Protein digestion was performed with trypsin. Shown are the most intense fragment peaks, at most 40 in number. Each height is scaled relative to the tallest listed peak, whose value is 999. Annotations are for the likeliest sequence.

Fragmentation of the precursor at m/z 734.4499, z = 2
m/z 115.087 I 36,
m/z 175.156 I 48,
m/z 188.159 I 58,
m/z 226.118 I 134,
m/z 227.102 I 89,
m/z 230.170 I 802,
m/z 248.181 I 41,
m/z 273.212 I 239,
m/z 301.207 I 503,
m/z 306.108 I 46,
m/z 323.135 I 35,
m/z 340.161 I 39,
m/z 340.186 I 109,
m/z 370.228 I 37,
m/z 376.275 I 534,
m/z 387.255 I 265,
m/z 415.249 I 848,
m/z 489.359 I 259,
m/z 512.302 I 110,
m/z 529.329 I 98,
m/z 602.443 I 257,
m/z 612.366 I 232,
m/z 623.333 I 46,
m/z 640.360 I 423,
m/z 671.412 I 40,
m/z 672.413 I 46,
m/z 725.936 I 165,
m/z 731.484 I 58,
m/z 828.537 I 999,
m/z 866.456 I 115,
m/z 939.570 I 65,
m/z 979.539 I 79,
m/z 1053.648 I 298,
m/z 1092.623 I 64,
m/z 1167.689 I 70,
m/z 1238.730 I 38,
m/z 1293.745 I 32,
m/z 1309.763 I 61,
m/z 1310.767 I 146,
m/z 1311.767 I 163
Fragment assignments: 376.275 = y_1, 489.359 = y_2, 602.443 = y_3, 731.484 = y_4, 828.537 = y_5, 1053.648 = y_7, 1167.689 = y_8, 301.207 = b_1, 415.249 = b_2, 512.302 = b_3, 640.360 = b_4, 866.456 = b_6, 979.539 = b_7, 1092.623 = b_8, 939.570 = y_6-NH3, 623.333 = b_4-NH3, 273.212 = a_1, 387.255 = a_2, 612.366 = a_4, 725.936 = parent-NH3 2+, 226.118 = PQ internal, 227.102 = PE internal, 340.161 = NPQ internal, 340.186 = PEL internal, 230.170 = whole tag
Assignment: [+229.1629]-ANPQPELLK[+229.1629] - 99%
PTMs: a TMT 6/10/11-plex tag on the N-terminus and a TMT 6/10/11-plex tag on K9
Formula: C61[13C]8H116N14[15N]2O18
Theoretical neutral mass: 1466.8863 Da
Error: -0.7 ppm
Intensity explained: 88%
Backbone bonds with an ion: 8 of 8